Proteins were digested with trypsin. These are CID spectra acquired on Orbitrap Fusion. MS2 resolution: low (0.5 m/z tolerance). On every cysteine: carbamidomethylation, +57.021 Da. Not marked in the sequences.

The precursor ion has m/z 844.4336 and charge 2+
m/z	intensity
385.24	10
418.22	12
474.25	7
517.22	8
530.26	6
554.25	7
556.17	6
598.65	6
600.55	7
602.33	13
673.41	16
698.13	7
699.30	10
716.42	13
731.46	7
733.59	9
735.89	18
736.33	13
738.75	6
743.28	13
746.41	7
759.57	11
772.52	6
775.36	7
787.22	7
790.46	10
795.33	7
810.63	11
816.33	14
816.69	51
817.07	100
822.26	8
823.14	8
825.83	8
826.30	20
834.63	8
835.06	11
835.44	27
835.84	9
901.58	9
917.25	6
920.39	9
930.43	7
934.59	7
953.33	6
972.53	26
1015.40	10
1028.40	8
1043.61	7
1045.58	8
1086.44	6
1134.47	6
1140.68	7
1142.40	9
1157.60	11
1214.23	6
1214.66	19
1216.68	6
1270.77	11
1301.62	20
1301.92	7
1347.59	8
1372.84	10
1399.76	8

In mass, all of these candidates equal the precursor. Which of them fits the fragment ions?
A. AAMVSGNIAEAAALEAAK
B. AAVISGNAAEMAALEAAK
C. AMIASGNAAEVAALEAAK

C. Number of matched b and y ions: 9 for A, 8 for B and 19 for C.

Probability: 0.99
Ions assigned:
418.22 y4
602.33 y6
673.41 y7
772.52 y8
901.58 y9
972.53 y10
1043.61 y11
1214.66 y13
1301.62 y14
1372.84 y15
474.25 b5
716.42 b8
1015.40 b11
1086.44 b12
1270.77 b14
1399.76 b15
699.30 b8-NH3
1157.60 y12 or b13
835.44 prec-H2O++